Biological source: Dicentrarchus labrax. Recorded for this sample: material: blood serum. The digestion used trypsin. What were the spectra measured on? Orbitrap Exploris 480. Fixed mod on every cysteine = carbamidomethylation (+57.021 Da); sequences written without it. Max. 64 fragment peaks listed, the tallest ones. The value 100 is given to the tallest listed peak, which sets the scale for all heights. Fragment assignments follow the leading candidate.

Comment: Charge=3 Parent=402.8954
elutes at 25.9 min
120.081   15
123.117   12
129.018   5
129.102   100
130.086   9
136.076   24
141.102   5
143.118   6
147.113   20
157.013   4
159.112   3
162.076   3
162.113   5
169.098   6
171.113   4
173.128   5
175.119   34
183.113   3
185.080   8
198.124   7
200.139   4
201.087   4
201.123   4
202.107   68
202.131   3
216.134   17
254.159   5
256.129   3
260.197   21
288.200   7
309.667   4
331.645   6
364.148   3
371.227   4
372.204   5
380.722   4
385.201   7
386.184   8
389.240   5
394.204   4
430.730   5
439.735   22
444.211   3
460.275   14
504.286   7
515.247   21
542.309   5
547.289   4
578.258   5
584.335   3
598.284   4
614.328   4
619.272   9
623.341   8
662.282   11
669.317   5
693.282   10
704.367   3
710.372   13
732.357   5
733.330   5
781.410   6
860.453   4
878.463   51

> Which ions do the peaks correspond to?
y1 = 147.11 | y2 = 260.20 | y3 = 389.24 | y4 = 460.28 | y5 = 623.34 | y6 = 710.37 | y7 = 781.41 | y8 = 878.46 | y8++ = 439.74 | b2 = 201.12 | b6 = 584.34 | y1-H2O = 129.10 | y1-NH3 = 130.09 | y3-H2O = 371.23 | y8-H2O = 860.45 | y8-H2O++ = 430.73 | b2-H2O = 183.11 | a2 = 173.13 | internal-PAS = 256.13 | internal-YAE = 364.15 | internal-PASYAE = 619.27 | Imm-Y = 136.08

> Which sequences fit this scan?
1. LSKPASYAEIK (almost certain, 99%)

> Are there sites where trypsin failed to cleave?
No missed cleavages.